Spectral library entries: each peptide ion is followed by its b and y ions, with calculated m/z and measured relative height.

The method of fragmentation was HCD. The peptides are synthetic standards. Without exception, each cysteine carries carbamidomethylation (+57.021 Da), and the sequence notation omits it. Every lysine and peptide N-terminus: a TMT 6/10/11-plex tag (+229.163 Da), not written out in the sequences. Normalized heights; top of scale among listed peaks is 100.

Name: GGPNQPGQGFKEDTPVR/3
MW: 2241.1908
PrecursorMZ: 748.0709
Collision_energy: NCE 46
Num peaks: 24
175.119 85 y1
274.187 4 y2
287.192 34 b1
344.213 100 b2
371.240 30 y3
441.266 5 b3
472.288 100 y4
537.311 1 y7 2+
555.309 70 b4
587.315 11 y5
683.367 40 b5
703.385 2 y10 2+
716.357 5 y6
780.420 3 b6
828.449 1 b12 2+
837.442 5 b7
885.962 2 b13 2+
965.500 3 b8
1022.522 3 b9
1073.615 1 y7
1169.590 2 b10
1277.705 3 y9
1462.785 1 y11
1559.838 3 y12

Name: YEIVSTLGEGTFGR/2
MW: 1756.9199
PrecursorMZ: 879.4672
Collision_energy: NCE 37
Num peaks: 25
175.119 22 y1
232.140 5 y2
362.175 13 y7 2+
379.209 7 y3
393.234 37 b1
480.257 4 y4
522.276 100 b2
537.278 46 y5
635.360 55 b3
666.321 4 y6
723.342 16 y7
734.429 40 b4
821.461 17 b5
836.426 11 y8
922.508 16 b6
937.474 11 y9
1024.506 35 y10
1035.592 8 b7
1092.614 9 b8
1123.574 32 y11
1221.656 9 b9
1236.658 26 y12
1278.678 4 b10
1365.701 23 y13
1379.726 2 b11

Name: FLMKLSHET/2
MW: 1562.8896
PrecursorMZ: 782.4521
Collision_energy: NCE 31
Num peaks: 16
377.239 7 b1
386.167 6 y3
473.199 3 y4
489.814 3 b4 2+
490.323 6 b2
546.356 4 b5 2+
589.872 6 b6 2+
621.363 3 b3
658.402 19 b7 2+
722.923 100 b8 2+
943.541 4 y6
978.621 5 b4
1074.582 6 y7
1091.705 4 b5
1178.737 3 b6
1187.666 5 y8

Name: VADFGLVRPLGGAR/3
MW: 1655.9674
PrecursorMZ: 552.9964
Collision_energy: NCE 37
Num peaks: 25
175.119 26 y1
246.156 1 y2
285.672 4 y6 2+
303.178 2 y3
329.239 10 b1
360.199 8 y4
363.722 1 y7 2+
400.276 5 b2
413.256 4 y8 2+
473.283 3 y5
498.309 3 y10 2+
515.303 58 b3
544.327 16 b8 2+
570.336 52 y6
571.843 100 y11 2+
629.357 4 y12 2+
649.395 3 b10 2+
662.371 4 b4
664.875 12 y13 2+
677.906 4 b11 2+
706.417 14 b12 2+
719.393 37 b5
741.935 14 b13 2+
832.477 23 b6
931.545 6 b7

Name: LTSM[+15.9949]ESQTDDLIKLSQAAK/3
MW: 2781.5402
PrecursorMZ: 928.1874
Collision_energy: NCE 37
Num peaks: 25
343.254 89 b1
376.276 77 y1
444.302 36 b2
447.313 42 y2
518.350 36 y3
531.334 23 b3
602.395 43 y7 2+
646.409 21 y4
658.937 23 y8 2+
678.369 8 b4
715.479 100 y9 2+
733.441 72 y5
772.992 53 y10 2+
807.412 8 b5
830.506 17 y11 2+
846.525 55 y6
881.030 9 y12 2+
945.059 8 y13 2+
969.019 9 b13 2+
988.575 23 y14 2+
1022.503 4 b7
1053.096 9 y15 2+
1203.782 21 y7
1220.654 4 y18 2+
1353.604 6 b10

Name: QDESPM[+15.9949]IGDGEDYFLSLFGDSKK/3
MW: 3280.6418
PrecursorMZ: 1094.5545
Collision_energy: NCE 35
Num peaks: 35
120.081 16 F immonium
358.229 18 b1
367.270 4 y2 2+
376.276 34 y1
410.786 87 y3 2+
468.300 9 y4 2+
473.256 56 b2
496.811 15 y5 2+
570.345 23 y6 2+
602.298 56 b3
626.887 21 y7 2+
670.403 32 y8 2+
689.330 100 b4
726.945 15 y9 2+
733.534 9 y2
786.383 4 b5
800.479 11 y10 2+
820.566 48 y3
882.011 30 y11 2+
933.419 45 b6
935.593 13 y4
939.524 8 y12 2+
992.614 66 y5
1032.556 30 y14 2+
1046.503 46 b7
1103.524 10 b8
1118.581 8 y16 2+
1139.682 68 y6
1175.123 7 y17 2+
1218.551 17 b9
1252.767 28 y7
1339.799 51 y8
1452.883 19 y9
1519.642 10 b12
1599.951 7 y10

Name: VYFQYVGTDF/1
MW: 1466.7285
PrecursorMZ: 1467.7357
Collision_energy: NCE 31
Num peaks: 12
281.113 2 y2
329.239 32 b1
492.302 38 b2
538.251 2 y5
639.370 38 b3
701.314 2 y6
767.429 100 b4
930.492 84 b5
1029.561 36 b6
1086.582 15 b7
1187.630 5 b8
1302.657 15 b9

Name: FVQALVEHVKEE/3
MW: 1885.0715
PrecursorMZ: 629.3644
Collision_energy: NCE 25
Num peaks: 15
435.748 59 y5 2+
500.269 23 y6 2+
549.803 12 y7 2+
577.332 86 b8 2+
604.366 9 b3
606.345 9 y8 2+
626.866 100 b9 2+
634.361 86 y3
675.403 27 b4
733.429 41 y4
788.487 24 b5
870.488 23 y5
887.555 16 b6
999.531 14 y6
1016.598 25 b7